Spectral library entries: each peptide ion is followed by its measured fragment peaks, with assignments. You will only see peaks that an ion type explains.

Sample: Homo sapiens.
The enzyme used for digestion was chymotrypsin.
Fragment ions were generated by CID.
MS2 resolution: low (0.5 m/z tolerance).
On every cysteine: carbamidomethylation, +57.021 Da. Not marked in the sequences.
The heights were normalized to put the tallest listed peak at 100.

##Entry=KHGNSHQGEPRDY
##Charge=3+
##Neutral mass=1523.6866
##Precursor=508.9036
395.4; 7 <b7++>
420.2; 2 <b4-NH3>
433.0; 5 <y7++>
466.4; 92 <y12+++>
488.3; 11 <b9++>
503.2; 26 <precursor-H2O+++>
550.3; 14 <y4>
551.4; 3 <y4 M+1>
630.4; 17 <y11++>
699.1; 100 <y12++>
736.3; 11 <y6>
737.3; 3 <y6 M+1>
864.3; 3 <y7>
How sure: 0.99

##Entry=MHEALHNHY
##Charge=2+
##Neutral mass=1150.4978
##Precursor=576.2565
252.1; 15 <b2-NH3>
269.2; 66 <b2>
319.2; 14 <y2>
380.2; 5 <b3-H2O>
398.2; 33 <b3>
399.2; 5 <b3 M+1>
416.2; 6 <y3-NH3>
433.2; 16 <y3>
469.2; 14 <b4>
485.9; 77 <b8++>
510.9; 54 <y8++>
552.3; 5 <y4-H2O>
553.3; 31 <y4-NH3>
567.2; 17 <precursor-H2O++>
570.2; 7 <y4>
582.3; 10 <b5>
683.3; 19 <y5>
702.3; 6 <b6-NH3>
719.4; 23 <b6>
720.3; 6 <b6 M+1>
737.4; 6 <y6-NH3>
754.4; 43 <y6>
755.4; 8 <y6 M+1>
833.4; 19 <b7>
865.4; 18 <y7-H2O>
883.4; 100 <y7>
884.5; 22 <y7 M+1>
1020.5; 8 <y8>
How sure: 0.99

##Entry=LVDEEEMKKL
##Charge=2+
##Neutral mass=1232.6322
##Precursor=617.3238
185.2; 15 <a2>
213.1; 17 <b2>
260.2; 15 <y2>
388.3; 15 <y3>
502.4; 17 <y4-NH3 or y8-H2O++>
511.3; 55 <y8++>
519.3; 13 <y4>
561.0; 86 <y9++>
608.3; 100 <precursor-H2O++>
648.3; 17 <y5>
777.4; 18 <y6>
846.4; 18 <b7>
906.4; 29 <y7>
974.5; 15 <b8>
1021.5; 85 <y8>
1022.5; 23 <y8 M+1>
How sure: 0.99

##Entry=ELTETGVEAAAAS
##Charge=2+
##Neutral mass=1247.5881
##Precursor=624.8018
248.2; 4 <y3>
390.2; 4 <y5>
455.2; 4 <b4-H2O>
473.2; 5 <b4>
501.3; 12 <y6-H2O>
519.2; 29 <y6>
520.3; 5 <y6 M+1>
556.3; 7 <b5-H2O>
574.2; 7 <b5>
615.9; 100 <precursor-H2O++>
657.3; 5 <y8-H2O>
675.4; 7 <y8>
712.4; 11 <b7-H2O>
730.4; 25 <b7>
731.4; 6 <b7 M+1>
758.5; 4 <y9-H2O>
776.4; 9 <y9>
777.4; 4 <y9 M+1>
859.4; 8 <b8>
930.5; 6 <b9>
983.5; 4 <b10-H2O>
1001.5; 18 <b10>
1002.4; 5 <b10 M+1>
1054.5; 5 <b11-H2O>
1072.5; 26 <b11>
1073.5; 8 <b11 M+1>
How sure: 0.99